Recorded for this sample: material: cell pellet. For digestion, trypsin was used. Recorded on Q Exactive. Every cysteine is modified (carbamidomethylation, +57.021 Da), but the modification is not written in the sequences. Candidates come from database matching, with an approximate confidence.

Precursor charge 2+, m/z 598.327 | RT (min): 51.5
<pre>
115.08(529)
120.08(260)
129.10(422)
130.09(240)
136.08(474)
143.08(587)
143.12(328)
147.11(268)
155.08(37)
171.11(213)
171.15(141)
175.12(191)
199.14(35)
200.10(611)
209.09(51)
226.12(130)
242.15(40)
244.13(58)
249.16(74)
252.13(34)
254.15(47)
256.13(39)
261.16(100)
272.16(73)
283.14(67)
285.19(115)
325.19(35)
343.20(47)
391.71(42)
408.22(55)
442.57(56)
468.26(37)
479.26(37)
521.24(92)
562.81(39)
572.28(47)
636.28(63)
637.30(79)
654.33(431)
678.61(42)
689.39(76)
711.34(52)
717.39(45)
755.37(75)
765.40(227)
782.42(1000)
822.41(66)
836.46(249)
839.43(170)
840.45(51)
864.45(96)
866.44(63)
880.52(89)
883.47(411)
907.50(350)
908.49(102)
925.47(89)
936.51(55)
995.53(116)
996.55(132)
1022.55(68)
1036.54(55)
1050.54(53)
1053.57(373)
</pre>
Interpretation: AAGLTQKELSR + a sodium ion in place of a proton (+21.982 Da) (site open), probability 0.90
Protein: Helix-turn-helix (SAMN04487775_101235, A0A1I3I108)
Residues: 163-173
Neutral mass: 1194.639 Da
Ion assignments: y_1 (175.12), y_6 (782.42), y_6(2+) (391.71), y_7 (883.47), y_8 (996.55), y_9 (1053.57), y_10(2+) (562.81), b_2 (143.08), b_3 (200.10), y_6-17 (765.40), y_7-17 (866.44), y_9-17 (1036.54), int(AGL) (242.15), int(GLT-18) (254.15), int(GLT) (272.16), int(LTQ-18) (325.19), int(LTQ) (343.20)